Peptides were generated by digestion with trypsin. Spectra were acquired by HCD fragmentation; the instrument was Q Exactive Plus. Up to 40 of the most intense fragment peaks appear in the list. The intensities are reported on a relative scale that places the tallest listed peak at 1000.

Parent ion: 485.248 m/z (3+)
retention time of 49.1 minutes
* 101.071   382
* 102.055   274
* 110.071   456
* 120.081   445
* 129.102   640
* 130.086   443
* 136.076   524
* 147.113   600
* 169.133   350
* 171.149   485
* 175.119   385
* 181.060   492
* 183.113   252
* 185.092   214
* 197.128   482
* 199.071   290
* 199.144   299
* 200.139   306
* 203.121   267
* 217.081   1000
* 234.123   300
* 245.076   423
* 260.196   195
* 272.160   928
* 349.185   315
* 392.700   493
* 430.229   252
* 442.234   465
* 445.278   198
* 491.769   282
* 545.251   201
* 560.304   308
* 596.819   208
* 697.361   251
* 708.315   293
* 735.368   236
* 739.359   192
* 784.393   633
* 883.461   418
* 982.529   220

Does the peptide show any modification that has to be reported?
No modification to report.

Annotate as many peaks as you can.
m/z 147.11: y1 +K
m/z 260.20: y2 +L
m/z 445.28: y4 +AN
m/z 560.30: y5 +D
m/z 697.36: y6 +H
m/z 349.19: y6++
m/z 784.39: y7 +S
m/z 392.70: y7++
m/z 883.46: y8 +V
m/z 442.23: y8++
m/z 982.53: y9 +V
m/z 491.77: y9++
m/z 245.08: b2 +DE
m/z 129.10: y1-H2O
m/z 130.09: y1-NH3
m/z 596.82: y11-NH3++
m/z 739.36: b7-H2O
m/z 217.08: a2
m/z 171.15: internal VV-CO
m/z 199.14: internal VV
m/z 101.07: Q immonium
m/z 102.06: E immonium
m/z 110.07: H immonium

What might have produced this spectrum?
{"DEQVVVSHDANLK": "99%"}